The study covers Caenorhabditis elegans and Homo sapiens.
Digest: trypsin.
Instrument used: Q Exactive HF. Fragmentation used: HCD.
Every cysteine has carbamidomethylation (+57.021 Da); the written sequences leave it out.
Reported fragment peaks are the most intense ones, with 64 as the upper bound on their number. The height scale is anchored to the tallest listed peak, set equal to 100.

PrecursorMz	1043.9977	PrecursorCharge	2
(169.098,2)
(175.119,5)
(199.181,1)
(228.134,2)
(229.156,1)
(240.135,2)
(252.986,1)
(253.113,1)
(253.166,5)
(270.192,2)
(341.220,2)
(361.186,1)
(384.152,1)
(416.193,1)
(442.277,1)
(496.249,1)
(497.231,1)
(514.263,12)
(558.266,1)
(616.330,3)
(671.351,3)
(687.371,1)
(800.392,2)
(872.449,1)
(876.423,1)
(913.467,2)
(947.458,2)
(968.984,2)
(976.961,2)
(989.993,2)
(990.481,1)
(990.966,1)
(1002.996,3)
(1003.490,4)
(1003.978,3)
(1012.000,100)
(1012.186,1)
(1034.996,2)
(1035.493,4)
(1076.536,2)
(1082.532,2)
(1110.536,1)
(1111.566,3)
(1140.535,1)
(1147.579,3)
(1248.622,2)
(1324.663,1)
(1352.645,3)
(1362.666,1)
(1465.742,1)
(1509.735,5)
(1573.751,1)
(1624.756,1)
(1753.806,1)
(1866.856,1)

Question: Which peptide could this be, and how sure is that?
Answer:
* LREDFNTAYLELGGM[+15.9949]GER (almost certain, 99%)

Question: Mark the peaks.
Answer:
- 175.12: y1
- 228.13: int(LGG)
- 253.17: b2-NH3
- 270.19: b2
- 361.19: y3
- 496.25: b4-H2O
- 497.23: b4-NH3
- 514.26: b4
- 558.27: y6-CH4SO
- 671.35: y7-CH4SO
- 800.39: y8-CH4SO
- 876.42: b7
- 947.46: b8
- 1012.00: precursor-CH4SO++
- 1035.00: precursor-H2O++
- 1035.49: precursor-NH3++
- 1076.54: y10-CH4SO
- 1082.53: a9
- 1110.54: b9
- 1140.54: y10
- 1147.58: y11-CH4SO
- 1248.62: y12-CH4SO
- 1324.66: a11
- 1352.65: b11
- 1362.67: y13-CH4SO
- 1465.74: b12
- 1509.74: y14-CH4SO
- 1573.75: y14
- 1624.76: y15-CH4SO
- 1753.81: y16-CH4SO